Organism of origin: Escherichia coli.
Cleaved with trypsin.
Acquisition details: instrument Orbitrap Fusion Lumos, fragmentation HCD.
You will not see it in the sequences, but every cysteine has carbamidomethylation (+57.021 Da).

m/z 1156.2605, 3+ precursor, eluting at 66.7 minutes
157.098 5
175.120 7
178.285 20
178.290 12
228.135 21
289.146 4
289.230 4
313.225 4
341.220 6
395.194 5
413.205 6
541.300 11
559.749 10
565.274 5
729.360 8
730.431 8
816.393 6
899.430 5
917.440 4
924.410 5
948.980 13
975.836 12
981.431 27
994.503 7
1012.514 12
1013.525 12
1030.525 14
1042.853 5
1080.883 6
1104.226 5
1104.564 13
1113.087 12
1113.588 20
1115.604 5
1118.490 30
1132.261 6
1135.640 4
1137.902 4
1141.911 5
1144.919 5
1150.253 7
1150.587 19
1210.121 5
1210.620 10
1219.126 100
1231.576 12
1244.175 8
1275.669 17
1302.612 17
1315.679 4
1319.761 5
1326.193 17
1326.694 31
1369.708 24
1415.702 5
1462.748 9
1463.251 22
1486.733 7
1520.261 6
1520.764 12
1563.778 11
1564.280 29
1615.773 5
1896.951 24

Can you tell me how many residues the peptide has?
It contains 32 residues.

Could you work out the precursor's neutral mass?
Multiplying (m/z − 1.00728) by 3 gives a neutral mass of 3465.760 Da.

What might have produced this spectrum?
GVALSDWSTLPDSLKPALEAIALHGTEENFER
Estimated probability: 99%

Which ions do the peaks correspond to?
175.120 = y1 | 565.274 = y4 | 924.410 = y7 | 981.431 = y8 | 1118.490 = y9 | 559.749 = y9(2+) | 1231.576 = y10 | 1302.612 = y11 | 1415.702 = y12 | 1486.733 = y13 | 1615.773 = y14 | 1896.951 = y17 | 948.980 = y17(2+) | 1113.087 = y20(2+) | 1219.126 = y22(2+) | 1275.669 = y23(2+) | 1326.193 = y24(2+) | 1369.708 = y25(2+) | 1462.748 = y26(2+) | 1520.261 = y27(2+) | 1563.778 = y28(2+) | 1104.226 = y30(3+) | 157.098 = b2 | 228.135 = b3 | 341.220 = b4 | 729.360 = b7 | 816.393 = b8 | 917.440 = b9 | 1030.525 = b10 | 1104.564 = y20-NH3(2+) | 1210.121 = y22-H2O(2+) | 1210.620 = y22-NH3(2+) | 899.430 = b9-H2O | 1012.514 = b10-H2O | 313.225 = a4 | 1150.253 = parent-H2O(3+) | 1150.587 = parent-NH3(3+) | 413.205 = int LPDS | 541.300 = int PDSLK | 1013.525 = b10-H2O+i | 1113.588 = y20(2+)+i | 1326.694 = y24(2+)+i | 1463.251 = y26(2+)+i | 1520.764 = y27(2+)+i | 1564.280 = y28(2+)+i